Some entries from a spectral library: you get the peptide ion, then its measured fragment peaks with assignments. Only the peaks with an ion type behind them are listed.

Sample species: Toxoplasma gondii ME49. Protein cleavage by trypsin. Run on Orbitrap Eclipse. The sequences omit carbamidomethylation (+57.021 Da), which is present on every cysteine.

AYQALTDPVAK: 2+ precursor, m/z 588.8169
[
84.044/10 <imm. Q-NH3>
86.096/9 <imm. L/I>
101.071/26 <imm. Q>
129.102/9 <y1-H2O>
130.086/3 <y1-NH3>
136.075/41 <imm. Y>
147.113/7 <y1>
169.133/8 <internal-PV-CO>
172.108/4 <internal-QA-CO>
185.127/3 <internal-AL>
197.128/5 <internal-PV>
200.103/9 <internal-QA>
207.113/72 <a2>
218.150/21 <y2>
235.107/26 <b2>
268.166/11 <internal-PVA>
286.176/3 <internal-ALT>
292.129/12 <internal-YQ>
312.156/6 <internal-DPV>
313.188/4 <internal-QAL>
363.166/31 <b3>
372.217/4 <y7²⁺>
383.191/6 <internal-DPVA>
401.202/3 <internal-ALTD>
413.203/3 <internal-TDPV>
414.271/100 <y4>
434.202/14 <b4>
462.761/35 <y9-H2O²⁺>
529.297/19 <y5>
553.293/3 <y10²⁺>
630.345/54 <y6>
743.427/50 <y7>
814.465/94 <y8>
924.510/6 <y9-H2O>
925.497/26 <y9-NH3>
942.524/24 <y9>
]
Assignment confidence: 0.99